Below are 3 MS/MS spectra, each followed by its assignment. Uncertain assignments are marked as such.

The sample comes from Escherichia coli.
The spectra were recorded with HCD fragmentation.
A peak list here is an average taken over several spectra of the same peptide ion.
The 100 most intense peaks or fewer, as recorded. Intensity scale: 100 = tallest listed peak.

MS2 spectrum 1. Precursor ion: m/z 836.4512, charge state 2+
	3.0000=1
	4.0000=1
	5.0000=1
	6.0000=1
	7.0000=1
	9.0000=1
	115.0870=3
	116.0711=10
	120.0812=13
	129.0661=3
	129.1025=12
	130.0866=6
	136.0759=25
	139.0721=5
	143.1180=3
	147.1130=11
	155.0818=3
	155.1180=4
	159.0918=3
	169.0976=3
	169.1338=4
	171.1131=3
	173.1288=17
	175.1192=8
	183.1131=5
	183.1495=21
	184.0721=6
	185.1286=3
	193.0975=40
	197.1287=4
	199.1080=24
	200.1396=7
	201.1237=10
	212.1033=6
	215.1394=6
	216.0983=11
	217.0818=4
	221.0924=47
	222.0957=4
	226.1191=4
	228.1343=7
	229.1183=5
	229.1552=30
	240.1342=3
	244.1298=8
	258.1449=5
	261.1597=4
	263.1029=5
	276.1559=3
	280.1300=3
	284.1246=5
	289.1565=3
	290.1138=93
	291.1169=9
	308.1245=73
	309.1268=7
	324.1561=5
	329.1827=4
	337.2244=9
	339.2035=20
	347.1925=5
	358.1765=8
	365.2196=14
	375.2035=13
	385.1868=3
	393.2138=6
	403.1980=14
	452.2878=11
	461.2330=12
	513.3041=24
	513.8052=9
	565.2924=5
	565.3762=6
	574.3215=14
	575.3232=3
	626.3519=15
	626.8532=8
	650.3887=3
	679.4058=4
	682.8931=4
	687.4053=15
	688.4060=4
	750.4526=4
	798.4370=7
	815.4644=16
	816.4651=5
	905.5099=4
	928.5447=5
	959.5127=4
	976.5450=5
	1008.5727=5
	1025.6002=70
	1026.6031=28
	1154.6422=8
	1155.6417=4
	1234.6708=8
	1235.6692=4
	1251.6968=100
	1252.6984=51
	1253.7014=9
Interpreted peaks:
- y1 +K, 147.1130
- y2 +E, 276.1559
- y3 +A, 347.1925
- y4 +N, 461.2330
- y5 +L, 574.3215
- y6 +L, 687.4053
- y7 +Q, 815.4644
- y8 +I, 928.5447
- y9 +P, 1025.6002
- y9(2+), 513.3041
- y10 +E, 1154.6422
- y11 +P, 1251.6968
- y11(2+), 626.3519
- y12(2+) +L, 682.8931
- b2 +GY, 221.0924
- b3 +S, 308.1245
- y1-H2O, 129.1025
- y1-NH3, 130.0866
- y2-H2O, 258.1449
- y3-H2O, 329.1827
- y7-NH3, 798.4370
- y9-NH3, 1008.5727
- y11-NH3, 1234.6708
- b3-H2O, 290.1138
- b4-H2O, 403.1980
- a2, 193.0975
- a3, 280.1300
- int. SL-CO, 173.1288
- int. SL-H2O, 183.1131
- int. LN-CO, 200.1396
- int. SL, 201.1237
- int. LN, 228.1343
- int. PEP, 324.1561
- int. PIQ, 339.2035
- int. PIQL, 452.2878
- int. PEPIQ, 565.2924
- int. PIQLL, 565.3762
- int. PIQLLN, 679.4058
- imm. Y, 136.0759
- b2 isotope, 222.0957
- b3-H2O isotope, 291.1169
- b3 isotope, 309.1268
- y9(2+) isotope, 513.8052
- y5 isotope, 575.3232
- y11(2+) isotope, 626.8532
- y6 isotope, 688.4060
- y7 isotope, 816.4651
- y9 isotope, 1026.6031
- y10 isotope, 1155.6417
- y11-NH3 isotope, 1235.6692
- y11 isotope, 1252.6984
- y11 2nd isotope, 1253.7014
Likeliest peptide: GYSLPEPIQLLNAEK (very strong, 99%)
Mods: none
Calculated mass: 1670.8879 Da

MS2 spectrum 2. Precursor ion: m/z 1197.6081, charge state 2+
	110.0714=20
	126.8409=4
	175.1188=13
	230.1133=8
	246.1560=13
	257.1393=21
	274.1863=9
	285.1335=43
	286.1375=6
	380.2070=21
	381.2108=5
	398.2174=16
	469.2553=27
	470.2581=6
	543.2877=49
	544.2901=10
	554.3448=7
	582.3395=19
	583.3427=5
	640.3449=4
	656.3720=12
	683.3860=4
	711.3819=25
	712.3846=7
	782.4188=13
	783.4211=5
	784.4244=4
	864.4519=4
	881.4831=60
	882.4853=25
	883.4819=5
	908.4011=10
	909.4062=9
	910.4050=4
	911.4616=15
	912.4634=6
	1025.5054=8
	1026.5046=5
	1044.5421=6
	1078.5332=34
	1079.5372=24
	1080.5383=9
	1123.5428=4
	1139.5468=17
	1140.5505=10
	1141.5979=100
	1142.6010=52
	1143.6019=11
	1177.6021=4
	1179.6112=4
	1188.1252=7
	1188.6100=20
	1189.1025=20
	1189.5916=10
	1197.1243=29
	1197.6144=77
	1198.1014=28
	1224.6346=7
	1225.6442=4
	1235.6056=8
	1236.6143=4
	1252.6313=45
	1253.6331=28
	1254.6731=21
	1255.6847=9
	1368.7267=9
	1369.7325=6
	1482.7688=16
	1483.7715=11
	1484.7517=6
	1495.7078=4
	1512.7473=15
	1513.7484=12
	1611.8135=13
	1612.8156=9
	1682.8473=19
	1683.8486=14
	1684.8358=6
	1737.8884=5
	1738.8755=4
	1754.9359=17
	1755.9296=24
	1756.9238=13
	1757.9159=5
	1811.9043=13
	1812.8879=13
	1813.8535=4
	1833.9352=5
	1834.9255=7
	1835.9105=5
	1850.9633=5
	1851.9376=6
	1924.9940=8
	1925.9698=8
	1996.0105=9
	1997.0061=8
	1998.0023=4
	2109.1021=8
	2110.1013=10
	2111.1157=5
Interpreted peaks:
- y1 +R, 175.1188
- y2 +A, 246.1560
- y5 +PAE, 543.2877
- y6 +L, 656.3720
- y8 +PQ, 881.4831
- y9 +Y, 1044.5421
- y10 +P, 1141.5979
- y11 +L, 1254.6731
- y17, 1925.9698
- b2 +HF, 285.1335
- b3 +L, 398.2174
- b4 +A, 469.2553
- b5 +L, 582.3395
- b6 +E, 711.3819
- b7 +A, 782.4188
- b8 +E, 911.4616
- b9 +N, 1025.5054
- b16, 1851.9376
- y8-NH3, 864.4519
- b3-H2O, 380.2070
- b11-H2O, 1235.6056
- b13-H2O, 1495.7078
- a2, 257.1393
- a5, 554.3448
- a6, 683.3860
- precursor-H2O(2+), 1188.6100
- precursor(2+), 1197.6144
- imm. H, 110.0714
- b2 isotope, 286.1375
- b3-H2O isotope, 381.2108
- b4 isotope, 470.2581
- y5 isotope, 544.2901
- b5 isotope, 583.3427
- b6 isotope, 712.3846
- b7 isotope, 783.4211
- b7 2nd isotope, 784.4244
- y8 isotope, 882.4853
- y8 2nd isotope, 883.4819
- b8 isotope, 912.4634
- b9 isotope, 1026.5046
- y10 isotope, 1142.6010
- y10 2nd isotope, 1143.6019
- precursor-H2O(2+) isotope, 1189.1025
- precursor-H2O(2+) 2nd isotope, 1189.5916
- precursor(2+) isotope, 1198.1014
- b11-H2O isotope, 1236.6143
- y11 isotope, 1255.6847
Likeliest peptide: HFLALEAENN[Deamidated]LPYPQLPAEAR (moderate, 70%); or HFLALEAEN[Deamidated]NLPYPQLPAEAR (very weak, 30%)

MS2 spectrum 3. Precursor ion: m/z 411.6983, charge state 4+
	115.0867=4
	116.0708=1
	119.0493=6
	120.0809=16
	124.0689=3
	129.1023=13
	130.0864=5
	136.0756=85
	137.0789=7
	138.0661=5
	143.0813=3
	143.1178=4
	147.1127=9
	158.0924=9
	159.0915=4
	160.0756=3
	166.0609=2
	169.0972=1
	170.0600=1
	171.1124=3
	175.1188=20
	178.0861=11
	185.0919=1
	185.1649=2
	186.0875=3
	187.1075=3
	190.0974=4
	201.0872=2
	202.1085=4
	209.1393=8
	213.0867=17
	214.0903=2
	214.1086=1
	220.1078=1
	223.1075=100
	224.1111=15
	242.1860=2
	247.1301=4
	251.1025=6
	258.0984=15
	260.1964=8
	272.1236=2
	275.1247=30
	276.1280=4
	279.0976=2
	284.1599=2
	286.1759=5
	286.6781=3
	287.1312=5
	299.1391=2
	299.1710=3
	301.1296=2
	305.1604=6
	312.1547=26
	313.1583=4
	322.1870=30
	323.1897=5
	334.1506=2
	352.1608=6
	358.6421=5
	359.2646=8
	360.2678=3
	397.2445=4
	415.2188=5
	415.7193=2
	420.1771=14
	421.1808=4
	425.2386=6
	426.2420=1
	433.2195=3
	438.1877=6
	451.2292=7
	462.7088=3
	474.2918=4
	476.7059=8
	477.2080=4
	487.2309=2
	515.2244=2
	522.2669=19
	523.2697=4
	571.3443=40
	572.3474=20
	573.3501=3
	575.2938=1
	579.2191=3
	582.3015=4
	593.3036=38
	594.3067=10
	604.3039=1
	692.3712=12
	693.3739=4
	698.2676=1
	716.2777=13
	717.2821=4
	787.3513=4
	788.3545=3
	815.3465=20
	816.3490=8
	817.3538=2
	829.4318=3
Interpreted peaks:
- y1 +R, 175.1188
- y2 +F, 322.1870
- y3 +E, 451.2292
- y4 +A, 522.2669
- y5 +A, 593.3036
- y6 +V, 692.3712
- y7 +H, 829.4318
- y7(2+), 415.2188
- b2 +HH, 275.1247
- b2(2+), 138.0661
- b3 +Y, 438.1877
- b4(2+) +Y, 301.1296
- b4(3+), 201.0872
- b5 +D, 716.2777
- b5(2+), 358.6421
- b6 +V, 815.3465
- b7(2+) +H, 476.7059
- y1-NH3, 158.0924
- y2-NH3, 305.1604
- y3-H2O, 433.2195
- y5-H2O, 575.2938
- b3-H2O, 420.1771
- b5-H2O, 698.2676
- a2, 247.1301
- a6, 787.3513
- int. AA-CO, 115.0867
- int. AA, 143.0813
- int. VA-CO, 143.1178
- int. VA, 171.1124
- int. YD-CO, 251.1025
- int. AAE, 272.1236
- int. YD, 279.0976
- int. DVH, 352.1608
- int. YDVH, 515.2244
- int. HYYD, 579.2191
- imm. F, 120.0809
- imm. Y, 136.0756
- imm. Y isotope, 137.0789
- b2 isotope, 276.1280
- y2 isotope, 323.1897
- y7(2+) isotope, 415.7193
- b3-H2O isotope, 421.1808
- b7(2+) isotope, 477.2080
- y4 isotope, 523.2697
- y5 isotope, 594.3067
- y6 isotope, 693.3739
- b5 isotope, 717.2821
- a6 isotope, 788.3545
- b6 isotope, 816.3490
- b6 2nd isotope, 817.3538
Likeliest peptide: HHYYDVHVAAEFR (very strong, 99%)
Mods: none
Calculated mass: 1642.7641 Da